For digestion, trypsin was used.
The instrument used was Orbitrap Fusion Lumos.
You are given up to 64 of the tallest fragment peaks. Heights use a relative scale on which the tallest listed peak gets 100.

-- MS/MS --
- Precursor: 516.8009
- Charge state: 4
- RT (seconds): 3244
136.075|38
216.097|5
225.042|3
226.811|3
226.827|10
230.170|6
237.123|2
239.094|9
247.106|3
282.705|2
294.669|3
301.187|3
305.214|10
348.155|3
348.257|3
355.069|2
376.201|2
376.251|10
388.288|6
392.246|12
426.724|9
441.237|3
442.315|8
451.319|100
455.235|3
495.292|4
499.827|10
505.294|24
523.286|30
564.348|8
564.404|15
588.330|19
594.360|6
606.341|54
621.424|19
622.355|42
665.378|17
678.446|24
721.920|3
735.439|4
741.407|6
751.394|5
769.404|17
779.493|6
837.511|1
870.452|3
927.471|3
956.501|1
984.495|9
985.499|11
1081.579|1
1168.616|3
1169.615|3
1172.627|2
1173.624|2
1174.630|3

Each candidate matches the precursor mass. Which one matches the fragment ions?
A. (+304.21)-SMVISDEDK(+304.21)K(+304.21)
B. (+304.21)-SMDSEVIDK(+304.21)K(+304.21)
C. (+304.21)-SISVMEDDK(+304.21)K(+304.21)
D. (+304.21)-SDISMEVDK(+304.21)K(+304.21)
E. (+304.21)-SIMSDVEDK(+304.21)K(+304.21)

Answer: A

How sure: firm, 99%
Matched peaks: [(451.319, "y1"), (442.315, "y2++"), (499.827, "y3++"), (564.348, "y4++"), (665.378, "y6++"), (721.920, "y7++"), (392.246, "b1"), (523.286, "b2"), (622.355, "b3"), (735.439, "b4"), (495.292, "a2"), (594.360, "a3"), (305.214, "whole tag")]
Probable co-eluting peptide: (+304.21)-AETYTGGLK(+304.21)/3 at m/z 516.64, with b2 505.294, y2 564.404, b3 606.341, y3 621.424, y4 678.446, b4 769.404, y5 779.493, b5 870.452, b6 927.471, b7 984.495